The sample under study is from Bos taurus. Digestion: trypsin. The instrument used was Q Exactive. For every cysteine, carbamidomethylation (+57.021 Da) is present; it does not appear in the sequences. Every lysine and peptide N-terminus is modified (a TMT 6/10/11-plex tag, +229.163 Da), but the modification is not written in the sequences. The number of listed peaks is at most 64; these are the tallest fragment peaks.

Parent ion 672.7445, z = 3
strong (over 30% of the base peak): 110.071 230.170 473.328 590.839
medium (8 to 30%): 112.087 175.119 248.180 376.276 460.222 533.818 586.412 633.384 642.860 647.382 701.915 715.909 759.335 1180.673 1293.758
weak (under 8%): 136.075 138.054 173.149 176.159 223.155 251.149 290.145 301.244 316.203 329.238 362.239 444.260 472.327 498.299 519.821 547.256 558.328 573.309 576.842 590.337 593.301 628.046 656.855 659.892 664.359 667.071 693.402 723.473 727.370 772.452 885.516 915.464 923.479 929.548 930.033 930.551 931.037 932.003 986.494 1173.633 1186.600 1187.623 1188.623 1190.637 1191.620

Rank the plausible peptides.
KYASSANLHLPK
Chance of being right: 99%
Other contenders: nothing close

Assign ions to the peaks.
376.276 [y1+], 473.328 [y2+], 586.412 [y3+], 723.473 [y4+], 362.239 [y4++], 498.299 [b5++], 533.818 [b6++], 1180.673 [b7+], 590.839 [b7++], 1293.758 [b8+], 647.382 [b8++], 715.909 [b9++], 772.452 [b10++], 667.071 [prec-NH3+++], 223.155 [internal LH-CO], 251.149 [internal LH], 110.071 [Imm-H], 136.075 [Imm-Y], 230.170 [tag ion]

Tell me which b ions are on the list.
b5, b6, b7, b8, b9 and b10.